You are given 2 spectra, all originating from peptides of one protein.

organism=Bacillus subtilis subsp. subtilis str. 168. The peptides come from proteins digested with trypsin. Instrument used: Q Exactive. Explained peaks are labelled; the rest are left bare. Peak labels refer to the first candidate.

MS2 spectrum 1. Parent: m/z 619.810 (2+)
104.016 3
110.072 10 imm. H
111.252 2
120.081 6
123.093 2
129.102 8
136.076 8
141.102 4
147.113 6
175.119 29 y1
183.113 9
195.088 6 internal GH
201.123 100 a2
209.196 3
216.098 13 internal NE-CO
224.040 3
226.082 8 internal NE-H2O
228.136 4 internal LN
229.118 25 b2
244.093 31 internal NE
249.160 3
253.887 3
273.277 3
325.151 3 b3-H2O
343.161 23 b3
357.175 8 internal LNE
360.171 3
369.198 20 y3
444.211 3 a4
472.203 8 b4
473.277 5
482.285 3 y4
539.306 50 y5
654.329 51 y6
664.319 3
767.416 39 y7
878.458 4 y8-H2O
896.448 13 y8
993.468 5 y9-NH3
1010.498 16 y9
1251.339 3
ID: DLNEIDGIGHR - confident, 99%

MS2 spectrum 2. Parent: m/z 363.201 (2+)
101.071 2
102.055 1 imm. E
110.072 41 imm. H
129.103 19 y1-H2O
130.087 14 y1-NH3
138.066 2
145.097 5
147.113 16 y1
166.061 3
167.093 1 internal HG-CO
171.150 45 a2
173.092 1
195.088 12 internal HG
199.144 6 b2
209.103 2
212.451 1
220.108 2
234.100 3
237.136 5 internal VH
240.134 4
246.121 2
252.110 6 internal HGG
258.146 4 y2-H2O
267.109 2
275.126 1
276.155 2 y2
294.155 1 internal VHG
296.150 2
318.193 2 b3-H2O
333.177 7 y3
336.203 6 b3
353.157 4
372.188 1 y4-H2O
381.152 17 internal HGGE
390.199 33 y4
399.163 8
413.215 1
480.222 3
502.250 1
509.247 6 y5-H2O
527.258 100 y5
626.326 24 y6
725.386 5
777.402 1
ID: VVHGGEK - confident, 99%

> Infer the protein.
Acetate kinase (ackA, P37877).

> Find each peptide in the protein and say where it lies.
DLNEIDGIGHR (79-89), VVHGGEK (90-96).

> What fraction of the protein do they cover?
Sequence coverage is 5% (18 of 395 residues).